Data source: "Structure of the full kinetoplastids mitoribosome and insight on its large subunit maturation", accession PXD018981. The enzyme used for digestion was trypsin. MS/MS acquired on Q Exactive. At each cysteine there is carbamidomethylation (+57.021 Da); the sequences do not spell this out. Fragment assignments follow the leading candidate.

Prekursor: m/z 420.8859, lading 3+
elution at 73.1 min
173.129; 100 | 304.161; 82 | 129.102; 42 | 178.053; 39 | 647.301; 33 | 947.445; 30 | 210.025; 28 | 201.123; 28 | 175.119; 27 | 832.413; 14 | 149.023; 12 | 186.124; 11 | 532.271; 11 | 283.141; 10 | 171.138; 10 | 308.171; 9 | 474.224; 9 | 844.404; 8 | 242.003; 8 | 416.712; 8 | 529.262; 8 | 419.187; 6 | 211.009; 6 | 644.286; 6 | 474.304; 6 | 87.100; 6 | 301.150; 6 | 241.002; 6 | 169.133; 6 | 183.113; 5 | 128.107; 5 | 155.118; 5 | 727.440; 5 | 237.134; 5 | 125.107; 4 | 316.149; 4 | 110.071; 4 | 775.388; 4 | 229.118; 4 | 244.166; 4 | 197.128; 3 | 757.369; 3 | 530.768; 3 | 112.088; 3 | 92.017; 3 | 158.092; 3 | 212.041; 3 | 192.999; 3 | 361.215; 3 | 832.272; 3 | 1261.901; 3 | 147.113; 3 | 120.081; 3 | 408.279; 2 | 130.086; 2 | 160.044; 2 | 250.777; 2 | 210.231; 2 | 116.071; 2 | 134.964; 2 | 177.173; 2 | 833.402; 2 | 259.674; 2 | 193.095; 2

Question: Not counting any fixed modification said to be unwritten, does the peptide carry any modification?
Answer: Nope.

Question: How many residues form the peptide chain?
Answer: 11 residues.

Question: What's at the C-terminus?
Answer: Arginine [R].

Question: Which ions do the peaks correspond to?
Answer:
- a2, 173.129
- y2, 304.161
- y5, 647.301
- y8, 947.445
- b2, 201.123
- y1, 175.119
- y7, 832.413
- internal GK, 186.124
- y4, 532.271
- y8^2+, 474.224
- y7^2+, 416.712
- y3, 419.187
- internal DGK, 301.150
- b2-H2O, 183.113
- internal SID, 316.149
- y6, 775.388
- internal ID, 229.118
- y9^2+, 530.768
- immonium R-NH3, 112.088
- y1-NH3, 158.092

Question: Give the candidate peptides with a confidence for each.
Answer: LSIDGKDLDER (prob. 99%)

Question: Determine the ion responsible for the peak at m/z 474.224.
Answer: m/z 474.224 represents y8^2+, namely the last 8 residues (DGKDLDER), charge 2+.

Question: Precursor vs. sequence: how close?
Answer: From the calculated m/z, 420.8859, an error of +0.1 ppm follows.